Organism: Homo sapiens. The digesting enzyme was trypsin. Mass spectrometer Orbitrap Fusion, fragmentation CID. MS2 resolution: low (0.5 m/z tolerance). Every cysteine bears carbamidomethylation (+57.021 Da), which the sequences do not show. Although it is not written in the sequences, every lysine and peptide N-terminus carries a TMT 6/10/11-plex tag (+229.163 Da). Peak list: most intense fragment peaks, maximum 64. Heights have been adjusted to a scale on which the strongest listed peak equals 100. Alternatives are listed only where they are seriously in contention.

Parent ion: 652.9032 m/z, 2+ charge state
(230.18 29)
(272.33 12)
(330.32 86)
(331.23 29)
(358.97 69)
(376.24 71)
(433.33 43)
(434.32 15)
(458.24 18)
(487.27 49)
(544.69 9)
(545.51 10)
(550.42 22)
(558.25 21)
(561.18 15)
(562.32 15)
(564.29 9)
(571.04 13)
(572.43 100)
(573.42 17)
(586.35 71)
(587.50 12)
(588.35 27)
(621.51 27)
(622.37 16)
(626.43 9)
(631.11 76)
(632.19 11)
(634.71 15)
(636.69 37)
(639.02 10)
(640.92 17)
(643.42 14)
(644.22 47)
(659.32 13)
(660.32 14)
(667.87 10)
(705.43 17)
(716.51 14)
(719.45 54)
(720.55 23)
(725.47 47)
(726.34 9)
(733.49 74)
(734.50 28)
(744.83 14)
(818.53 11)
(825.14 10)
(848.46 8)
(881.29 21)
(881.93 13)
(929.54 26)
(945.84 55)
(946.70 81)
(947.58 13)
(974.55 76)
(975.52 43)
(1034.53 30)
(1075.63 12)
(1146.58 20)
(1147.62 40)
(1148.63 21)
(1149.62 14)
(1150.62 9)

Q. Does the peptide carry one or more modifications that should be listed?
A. No modifications to list.

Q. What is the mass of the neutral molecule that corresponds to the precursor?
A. It comes to 1303.792 Da, via (m/z − 1.00728) × 2.

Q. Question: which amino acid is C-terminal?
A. K, that is, lysine.

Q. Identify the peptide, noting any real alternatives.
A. EQVFPVK 0.98

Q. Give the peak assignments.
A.
  572.43 y3
  946.70 y6
  733.49 b4
  586.35 b3
  376.24 y1
  719.45 y4
  487.27 b2
  644.22 precursor-H2O++
  734.50 b4 isotope
  929.54 b6
  720.55 y4 isotope
  573.42 y3 isotope
  705.43 a4
  947.58 y6 isotope
  587.50 b3 isotope
  818.53 y5

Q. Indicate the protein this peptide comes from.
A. Anthrax toxin receptor 2 (ANTXR2, P58335), residues 194 to 200.

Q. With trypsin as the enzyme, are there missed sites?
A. There are none.

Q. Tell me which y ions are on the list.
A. y1, y3, y4, y5 and y6.

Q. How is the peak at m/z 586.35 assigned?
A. The peak at m/z 586.35 is the ion b3, which here means the first 3 residues (EQV), charge 1+.